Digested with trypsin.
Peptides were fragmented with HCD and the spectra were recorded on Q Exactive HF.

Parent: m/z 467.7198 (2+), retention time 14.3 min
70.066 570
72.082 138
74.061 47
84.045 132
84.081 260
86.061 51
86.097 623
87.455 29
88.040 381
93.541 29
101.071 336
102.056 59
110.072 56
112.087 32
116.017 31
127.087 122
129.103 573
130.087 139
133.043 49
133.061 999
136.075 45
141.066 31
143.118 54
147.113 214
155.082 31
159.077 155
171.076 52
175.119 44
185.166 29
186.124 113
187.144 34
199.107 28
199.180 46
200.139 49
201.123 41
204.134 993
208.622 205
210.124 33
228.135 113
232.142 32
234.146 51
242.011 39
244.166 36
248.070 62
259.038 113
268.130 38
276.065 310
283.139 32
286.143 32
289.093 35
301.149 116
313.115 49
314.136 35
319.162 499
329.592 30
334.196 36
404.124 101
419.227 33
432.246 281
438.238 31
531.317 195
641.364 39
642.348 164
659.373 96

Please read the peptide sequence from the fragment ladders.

The neutral mass of the precursor (m/z 467.7198, 2+) is 933.425 Da.

y series, reading in from the C-terminus, initial value water plus a proton (19.018):
y1 147.113: +128.095 = K
y2 204.134: +57.021 = G
y3 319.162: +115.028 = D
y4 432.246: +113.084 = L/I
y5 531.317: +99.071 = V
y6 659.373: +128.056 = Q
From the final y ion to the full peptide (MH+): 275.06 = a gap that may be C(+57.02) + D (this step gives no order)

In the b series, reading runs from the N-terminus and begins at a proton (1.007):
b2 276.065: +275.058 = a gap that may be C(+57.02) + D (this step gives no order)
b3 404.124: +128.059 = Q

Sequence with mass gaps: [275.058 Da]QVLDGK. Each L may be isoleucine.

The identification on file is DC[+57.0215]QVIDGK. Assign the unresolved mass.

275.058 Da is DC[+57.0215], whose residues add up to 275.058.
The peptide's calculated mass is 933.423 Da.

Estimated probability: 0.99
Peak labels: y1 = 147.113 | y2 = 204.134 | y3 = 319.162 | y4 = 432.246 | y5 = 531.317 | y6 = 659.373 | b2 = 276.065 | b3 = 404.124 | y1-18 = 129.103 | y1-17 = 130.087 | y2-18 = 186.124 | y3-18 = 301.149 | y6-18 = 641.364 | y6-17 = 642.348 | a1 = 88.040 | a2 = 248.070 | int QV-28 = 200.139 | int QV = 228.135 | int IDG = 286.143 | Imm-V = 72.082 | Imm-Q-17 = 84.045 | Imm-K-17 = 84.081 | Imm-L/I = 86.097 | Imm-Q = 101.071 | Imm-C(cam) = 133.043